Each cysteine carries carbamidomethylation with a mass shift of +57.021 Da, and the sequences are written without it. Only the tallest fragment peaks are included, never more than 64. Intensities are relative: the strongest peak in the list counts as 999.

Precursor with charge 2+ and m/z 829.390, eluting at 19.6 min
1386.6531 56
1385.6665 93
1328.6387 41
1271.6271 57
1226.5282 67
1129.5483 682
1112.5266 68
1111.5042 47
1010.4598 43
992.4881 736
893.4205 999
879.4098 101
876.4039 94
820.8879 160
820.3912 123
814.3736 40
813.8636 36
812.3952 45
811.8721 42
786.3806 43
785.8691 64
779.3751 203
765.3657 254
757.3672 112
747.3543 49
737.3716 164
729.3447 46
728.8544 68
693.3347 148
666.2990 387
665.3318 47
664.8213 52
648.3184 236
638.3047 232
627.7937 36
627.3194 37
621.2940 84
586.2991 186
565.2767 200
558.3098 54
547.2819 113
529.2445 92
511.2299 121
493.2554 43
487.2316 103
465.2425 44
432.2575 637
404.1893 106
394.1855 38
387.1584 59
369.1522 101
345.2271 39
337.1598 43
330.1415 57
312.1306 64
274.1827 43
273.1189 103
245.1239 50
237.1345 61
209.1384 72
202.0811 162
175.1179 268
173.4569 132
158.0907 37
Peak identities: y1 175.12, y3 345.23, y4 432.26, y5 547.28, y7 779.38, y8 893.42, y9 992.49, y10 1129.55, y10^2 565.28, b7 529.24, b8 666.30, b9 765.37, b10 879.41, b11 1010.46, b12 1111.50, b13 1226.53, y1-NH3 158.09, y8-NH3 876.40, y10-NH3 1112.53, b7-H2O 511.23, b9-H2O 747.35, a8 638.30, a9 737.37, precursor-H2O^2 820.39, precursor-NH3^2 820.89, internal HV 237.13, internal SGAG 273.12
Best candidate: ASGAGGQHVNMTDSAVR
Certainty: medium, 65%
Other contenders: ASGGAGQHVNMTDSAVR [very low, 30%]
The peaks leave doubt about the order of one residue pair.

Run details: The sample derives from Fusobacterium nucleatum subsp. nucleatum ATCC 23726. The sample: strain: ATCC 23726. Protease: trypsin. MS2 spectra: HCD, acquired on Orbitrap Fusion.